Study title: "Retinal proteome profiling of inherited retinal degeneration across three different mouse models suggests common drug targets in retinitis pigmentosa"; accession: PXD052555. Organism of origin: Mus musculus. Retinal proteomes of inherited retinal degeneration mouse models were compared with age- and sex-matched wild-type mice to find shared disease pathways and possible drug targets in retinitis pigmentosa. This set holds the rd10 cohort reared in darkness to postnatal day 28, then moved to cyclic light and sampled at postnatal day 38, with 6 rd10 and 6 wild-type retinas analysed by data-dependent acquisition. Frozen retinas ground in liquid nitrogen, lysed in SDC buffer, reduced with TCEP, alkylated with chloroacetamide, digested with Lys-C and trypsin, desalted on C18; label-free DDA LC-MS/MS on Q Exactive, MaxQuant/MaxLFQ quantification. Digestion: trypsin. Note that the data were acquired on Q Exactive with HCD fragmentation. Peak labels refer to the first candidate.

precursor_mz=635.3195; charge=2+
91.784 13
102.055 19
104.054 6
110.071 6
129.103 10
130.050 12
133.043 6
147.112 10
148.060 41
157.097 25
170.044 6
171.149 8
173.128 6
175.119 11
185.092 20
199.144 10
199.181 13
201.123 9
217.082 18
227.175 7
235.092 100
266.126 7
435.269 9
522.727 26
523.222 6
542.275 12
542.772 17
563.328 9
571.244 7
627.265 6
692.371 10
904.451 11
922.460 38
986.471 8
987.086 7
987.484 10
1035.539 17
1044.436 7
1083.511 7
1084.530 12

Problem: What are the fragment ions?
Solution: y1 148.060, y2 235.092, b2 199.144, b4 435.269, b5 563.328, b6 692.371, b8 922.460, b9 1035.539, y1-H2O 130.050, y2-H2O 217.082, b8-H2O 904.451, a2 171.149, internal IS-CO 173.128, internal IS 201.123, internal HQ 266.126, imm(E) 102.055, imm(H) 110.071

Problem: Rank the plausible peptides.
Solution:
* VVVHQETEISE (confidence 0.99)